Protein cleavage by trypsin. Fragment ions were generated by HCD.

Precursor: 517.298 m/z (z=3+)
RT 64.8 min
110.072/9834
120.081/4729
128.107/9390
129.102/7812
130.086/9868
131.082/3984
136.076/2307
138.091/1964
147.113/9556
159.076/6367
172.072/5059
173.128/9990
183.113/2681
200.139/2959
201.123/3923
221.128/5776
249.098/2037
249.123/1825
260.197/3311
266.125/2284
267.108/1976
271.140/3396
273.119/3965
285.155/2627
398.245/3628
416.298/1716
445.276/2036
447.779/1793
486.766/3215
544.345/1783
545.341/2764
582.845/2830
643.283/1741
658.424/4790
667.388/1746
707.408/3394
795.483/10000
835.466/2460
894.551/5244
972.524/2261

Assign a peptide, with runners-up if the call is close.
- TGNLGNVVHIERLK | confident, 99%

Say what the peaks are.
[(147.113, "y1"), (260.197, "y2"), (416.298, "y3"), (545.341, "y4"), (658.424, "y5"), (795.483, "y6"), (398.245, "y6^2"), (894.551, "y7"), (447.779, "y7^2"), (582.845, "y10^2"), (159.076, "b2"), (273.119, "b3"), (129.102, "y1-H2O"), (130.086, "y1-NH3"), (200.139, "y3-NH3^2"), (131.082, "a2"), (172.072, "int GN"), (271.140, "int GNV"), (285.155, "int GNL"), (110.072, "immonium H")]
Looks chimeric with: VTTFEHQYVNAIK, 3+, precursor 517.27. Ions: b2 201.123, y4 445.276, y5 544.345, y6 707.408, y7 835.466, y8 972.524